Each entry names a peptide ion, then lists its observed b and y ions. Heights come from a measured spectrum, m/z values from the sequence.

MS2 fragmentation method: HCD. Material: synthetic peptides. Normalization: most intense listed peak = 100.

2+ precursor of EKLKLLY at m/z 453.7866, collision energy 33
182.081=100 y1
649.428=21 y5
536.344=19 y4
295.165=18 y2
371.229=13 b3
612.408=8 b5
389.265=7 y6^2
725.492=7 b6
258.145=5 b2
325.218=4 y5^2
499.324=4 b4
408.249=3 y3
777.523=2 y6
363.250=1 b6^2

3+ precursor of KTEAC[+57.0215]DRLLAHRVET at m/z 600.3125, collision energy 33
835.918=100 y14^2
785.394=52 y13^2
720.872=21 y12^2
547.825=14 y9^2
712.374=7 y6
685.354=6 y11^2
641.337=4 y5
120.066=2 y1
230.150=2 b2
504.278=2 y4
605.339=2 y10^2
726.380=2 b12^2
825.458=2 y7
938.542=2 y8

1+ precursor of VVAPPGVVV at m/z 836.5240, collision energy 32
567.350=100 y6
620.377=11 b7
470.297=9 y5
521.308=9 b6
638.387=7 y7
719.445=3 b8
199.144=2 b2
270.181=2 b3
367.234=2 b4